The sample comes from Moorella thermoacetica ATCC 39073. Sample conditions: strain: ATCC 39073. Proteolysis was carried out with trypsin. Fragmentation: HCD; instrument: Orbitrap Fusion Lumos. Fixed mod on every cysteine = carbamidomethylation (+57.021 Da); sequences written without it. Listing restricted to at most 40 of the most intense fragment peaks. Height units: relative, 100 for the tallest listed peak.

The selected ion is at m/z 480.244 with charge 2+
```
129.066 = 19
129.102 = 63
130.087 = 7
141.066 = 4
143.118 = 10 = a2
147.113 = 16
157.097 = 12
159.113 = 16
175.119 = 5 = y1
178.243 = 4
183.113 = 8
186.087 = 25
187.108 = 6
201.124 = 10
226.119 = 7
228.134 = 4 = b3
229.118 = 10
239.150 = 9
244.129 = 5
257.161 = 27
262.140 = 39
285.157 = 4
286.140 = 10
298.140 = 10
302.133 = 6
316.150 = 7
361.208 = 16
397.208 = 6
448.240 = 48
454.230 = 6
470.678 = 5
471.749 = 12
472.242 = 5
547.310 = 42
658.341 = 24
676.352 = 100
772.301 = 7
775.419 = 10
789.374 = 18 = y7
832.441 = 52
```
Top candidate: GIGAEEVER
Certainty: 90%
Alternative assignments: none
Calculated mass: 958.4720 Da
Share of listed intensity explained: 5%
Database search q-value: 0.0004
Neutral mass: 958.473 Da
Stretches of unproven order: G1-I2, A4-E8
Probably mixed in: GAGVEVSVDK/2 at m/z 480.75, with 129.066 is b2 | 147.113 is y1 | 186.087 is b3 | 262.140 is y2 | 285.157 is b4 | 361.208 is y3 | 448.240 is y4 | 547.310 is y5 | 676.352 is y6 | 775.419 is y7 | 832.441 is y8